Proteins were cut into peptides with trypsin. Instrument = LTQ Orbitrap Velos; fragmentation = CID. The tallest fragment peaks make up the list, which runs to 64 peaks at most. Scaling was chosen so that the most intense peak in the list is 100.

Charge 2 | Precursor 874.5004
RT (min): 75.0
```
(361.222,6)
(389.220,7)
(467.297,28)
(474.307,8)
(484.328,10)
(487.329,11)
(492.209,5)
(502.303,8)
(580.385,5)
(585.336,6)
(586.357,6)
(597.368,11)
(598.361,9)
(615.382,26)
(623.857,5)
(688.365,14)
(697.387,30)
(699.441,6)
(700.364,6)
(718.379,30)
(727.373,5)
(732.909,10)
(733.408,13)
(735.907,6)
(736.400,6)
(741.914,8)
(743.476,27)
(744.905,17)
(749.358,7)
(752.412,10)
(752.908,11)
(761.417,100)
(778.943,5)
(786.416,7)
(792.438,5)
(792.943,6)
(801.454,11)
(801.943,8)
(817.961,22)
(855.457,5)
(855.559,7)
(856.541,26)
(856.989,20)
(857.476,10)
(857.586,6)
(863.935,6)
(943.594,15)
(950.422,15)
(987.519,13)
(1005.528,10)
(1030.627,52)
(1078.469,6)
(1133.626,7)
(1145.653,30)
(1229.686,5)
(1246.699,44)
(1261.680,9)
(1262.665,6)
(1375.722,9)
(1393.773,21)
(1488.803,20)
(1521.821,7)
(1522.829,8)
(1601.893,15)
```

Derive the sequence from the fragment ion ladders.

Precursor record: m/z 874.5004 | charge 2+ | neutral mass 1746.986 Da.

y ladder as read from the C-terminus, with water plus a proton (19.018) as the base:
y ion 487.329: +468.311 = an unread stretch
y ion 615.382: +128.053 = Q
y ion 743.476: +128.094 = K
y ion 943.594: +200.118 = possibly L/I + S, or T + V
y ion 1030.627: +87.033 = S
y ion 1145.653: +115.026 = D
y ion 1246.699: +101.046 = T
y ion 1393.773: +147.074 = F
y ion 1521.821: +128.048 = possibly Q, or A + G
Interval from the last y ion to the full peptide (MH+): 226.17 = maybe L/I + L/I

Series: b; read from: N-terminus; start: a proton (1.007):
b ion 502.303: +501.296 = an unread stretch
b ion 718.379: +216.076 = possibly C + L/I, or D + T, or E + S
b ion 1005.528: +287.149 = possibly M + R
b ion 1133.626: +128.098 = K
b ion 1261.680: +128.054 = Q
b ion 1375.722: +114.042 = N
b ion 1488.803: +113.081 = L/I
b ion 1601.893: +113.090 = L/I
From the last b ion to the whole peptide (MH+ - H2O): 128.09 = K

Partial sequence: <gap 226.17><gap 128.048>FTDS<gap 200.118>KQNLLK. Leu and Ile weigh the same, so both are written L.

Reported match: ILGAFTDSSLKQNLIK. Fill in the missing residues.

The gap of 226.17 is IL, calculated 226.168.
The gap of 128.048 is GA, calculated 128.059.
The gap of 200.118 is SL, calculated 200.116.
Total: 1746.988 Da calculated, 1746.986 Da from the precursor.

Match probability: 99%
Peaks accounted for: 389.220 LGAF internal; 474.307 a5; 487.329 y4; 502.303 b5; 585.336 b6-H2O; 598.361 y5-NH3; 615.382 y5; 623.857 y11++; 688.365 b13++; 697.387 y12++; 700.364 b7-H2O; 718.379 b7; 732.909 y13++; 733.408 y13++ isotope; 735.907 b14-H2O++; 736.400 b14-NH3++; 743.476 y6; 744.905 b14++; 752.412 y14-H2O++; 752.908 y14-NH3++; 761.417 y14++; 792.438 b15-H2O++; 792.943 b15-NH3++; 801.454 b15++; 817.961 y15++; 943.594 y8; 987.519 b10-H2O; 1005.528 b10; 1030.627 y9; 1133.626 b11; 1145.653 y10; 1229.686 y11-NH3; 1246.699 y11; 1261.680 b12; 1375.722 b13; 1393.773 y12; 1488.803 b14; 1521.821 y14; 1522.829 y14 isotope; 1601.893 b15